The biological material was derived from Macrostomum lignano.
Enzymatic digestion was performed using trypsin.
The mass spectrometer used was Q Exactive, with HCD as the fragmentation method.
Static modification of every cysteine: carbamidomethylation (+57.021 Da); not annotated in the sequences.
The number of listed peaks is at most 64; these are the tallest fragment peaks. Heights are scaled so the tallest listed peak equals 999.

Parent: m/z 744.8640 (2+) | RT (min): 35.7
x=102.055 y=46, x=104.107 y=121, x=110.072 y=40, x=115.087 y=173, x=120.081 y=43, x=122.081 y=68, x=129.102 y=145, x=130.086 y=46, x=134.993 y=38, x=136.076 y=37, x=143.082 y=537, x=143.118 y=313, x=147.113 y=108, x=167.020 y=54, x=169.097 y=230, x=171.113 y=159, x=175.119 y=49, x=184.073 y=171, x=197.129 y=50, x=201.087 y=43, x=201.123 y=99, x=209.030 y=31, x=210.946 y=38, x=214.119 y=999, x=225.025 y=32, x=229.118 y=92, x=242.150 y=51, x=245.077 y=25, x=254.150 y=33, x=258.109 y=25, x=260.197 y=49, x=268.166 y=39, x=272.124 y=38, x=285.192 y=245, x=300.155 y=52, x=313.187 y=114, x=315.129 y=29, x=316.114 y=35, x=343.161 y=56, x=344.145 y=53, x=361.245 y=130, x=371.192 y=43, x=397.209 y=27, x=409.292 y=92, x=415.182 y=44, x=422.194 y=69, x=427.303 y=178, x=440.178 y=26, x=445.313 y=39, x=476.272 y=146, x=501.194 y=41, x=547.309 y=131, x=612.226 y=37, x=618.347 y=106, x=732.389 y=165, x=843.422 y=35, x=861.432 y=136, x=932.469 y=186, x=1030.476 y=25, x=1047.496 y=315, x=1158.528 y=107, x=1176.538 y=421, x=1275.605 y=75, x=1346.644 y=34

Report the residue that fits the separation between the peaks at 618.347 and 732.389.
The gap comes to 114.042. The residue that fits is asparagine (N), residue mass 114.043.

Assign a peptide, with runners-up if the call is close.
1. AAAVEDAENAADTLK | near certain, 99%

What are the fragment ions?
102.055 (Imm-E); 115.087 (a2); 129.102 (y1-H2O); 130.086 (y1-NH3); 143.082 (b2); 143.118 (internal-AV-CO); 147.113 (y1); 171.113 (internal-AV); 201.087 (internal-AE); 201.123 (internal-VE-CO); 214.119 (b3); 229.118 (internal-VE); 242.150 (internal-AAV); 245.077 (internal-ED); 258.109 (internal-AAD); 260.197 (y2); 285.192 (a4); 300.155 (internal-AVE); 313.187 (b4); 315.129 (internal-AEN); 316.114 (internal-EDA); 344.145 (internal-VED); 361.245 (y3); 371.192 (internal-AAVE); 415.182 (internal-AVED); 476.272 (y4); 547.309 (y5); 618.347 (y6); 732.389 (y7); 843.422 (y8-H2O); 861.432 (y8); 932.469 (y9); 1030.476 (y10-NH3); 1047.496 (y10); 1158.528 (y11-H2O); 1176.538 (y11); 1275.605 (y12); 1346.644 (y13)